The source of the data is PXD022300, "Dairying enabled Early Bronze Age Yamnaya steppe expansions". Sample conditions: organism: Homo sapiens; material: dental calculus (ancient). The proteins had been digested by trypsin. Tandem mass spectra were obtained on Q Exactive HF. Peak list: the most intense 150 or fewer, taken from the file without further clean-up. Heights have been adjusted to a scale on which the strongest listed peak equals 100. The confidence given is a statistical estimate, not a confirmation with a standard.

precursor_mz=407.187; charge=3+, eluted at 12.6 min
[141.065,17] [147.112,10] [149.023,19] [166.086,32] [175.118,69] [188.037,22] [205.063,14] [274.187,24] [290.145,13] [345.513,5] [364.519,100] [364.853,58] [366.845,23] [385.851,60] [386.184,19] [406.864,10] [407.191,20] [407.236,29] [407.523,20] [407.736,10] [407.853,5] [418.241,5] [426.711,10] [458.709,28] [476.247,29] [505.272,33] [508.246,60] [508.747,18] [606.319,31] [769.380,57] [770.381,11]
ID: GM(ox)VM(ox)YTSKDR - 99%
Mods: oxidation on M2 and oxidation on M4; Explained intensity: 55%; Observed mass: 1218.539 Da
Peak identities: 141.065 b2-CH4SO | 175.118 y1 | 205.063 b2 | 290.145 y2 | 385.851 precursor-CH4SO(3+) | 386.184 precursor-CH4SO(3+) isotope | 418.241 y3 | 426.711 y7-CH4SO(2+) | 458.709 y7(2+) | 476.247 y8-CH4SO(2+) | 505.272 y4 | 508.246 y8(2+) | 508.747 y8(2+) isotope | 606.319 y5 | 769.380 y6 | 770.381 y6 isotope